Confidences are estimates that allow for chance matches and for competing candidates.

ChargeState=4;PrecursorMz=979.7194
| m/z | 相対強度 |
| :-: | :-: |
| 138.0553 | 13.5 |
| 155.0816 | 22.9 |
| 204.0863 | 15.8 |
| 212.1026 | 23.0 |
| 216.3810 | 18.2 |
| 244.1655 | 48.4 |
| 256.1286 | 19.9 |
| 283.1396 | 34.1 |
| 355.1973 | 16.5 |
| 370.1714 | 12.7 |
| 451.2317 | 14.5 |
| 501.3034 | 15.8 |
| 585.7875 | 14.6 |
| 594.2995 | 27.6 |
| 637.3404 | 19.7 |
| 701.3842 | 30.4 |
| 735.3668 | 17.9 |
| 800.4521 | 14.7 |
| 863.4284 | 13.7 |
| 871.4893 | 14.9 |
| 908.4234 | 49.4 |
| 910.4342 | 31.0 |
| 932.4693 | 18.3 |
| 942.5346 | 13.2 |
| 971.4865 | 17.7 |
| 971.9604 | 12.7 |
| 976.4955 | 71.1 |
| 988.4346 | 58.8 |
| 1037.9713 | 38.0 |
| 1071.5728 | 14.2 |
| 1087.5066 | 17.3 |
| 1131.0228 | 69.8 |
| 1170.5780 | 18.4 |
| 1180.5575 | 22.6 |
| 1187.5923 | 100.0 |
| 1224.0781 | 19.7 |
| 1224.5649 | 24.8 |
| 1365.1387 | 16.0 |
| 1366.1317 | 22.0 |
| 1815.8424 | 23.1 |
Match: GPTPQRPGANPNPGQSVSVVC[Carbamidomethyl]PMEEEEEAAVAEKEPK
Assignment confidence: 99%
Competing matches: nothing close
Mods: carbamidomethylation on C21; Chemical formula: C164H263N47O60S2; Error: +1.8 ppm; Explained intensity: 85%; Cleavages seen: 19 of 36; Species: Homo sapiens; Order taken from the database: G1-P2, P4-R6, P7-N10, P11-N12, P13-Q15, P22-E27, A32-E33, K34-E35, P36-K37
Peak assignments:
mz,ion
244.1655,y2
501.3034,y4
701.3842,y6
800.4521,y7
871.4893,y8
942.5346,y9
1071.5728,y10
1815.8424,y16
908.4234,y16++
988.4346,y17++
1037.9713,y18++
1087.5066,y19++
1131.0228,y20++
1180.5575,y21++
1224.0781,y22++
1365.1387,y25++
910.4342,y25+++
155.0816,b2
256.1286,b3
637.3404,b6
976.4955,b10
1187.5923,b12
594.2995,b12++
735.3668,b15++
355.1973,y3-H2O
1170.5780,b12-NH3
585.7875,b12-NH3++
863.4284,b18-NH3++
212.1026,NP internal
283.1396,ANP internal
370.1714,PGQS internal

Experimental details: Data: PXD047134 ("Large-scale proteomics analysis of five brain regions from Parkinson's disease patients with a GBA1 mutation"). Taxonomy: Homo sapiens. Peptides were produced with trypsin as the protease. Precursors were fragmented using HCD; instrument: Q Exactive HF.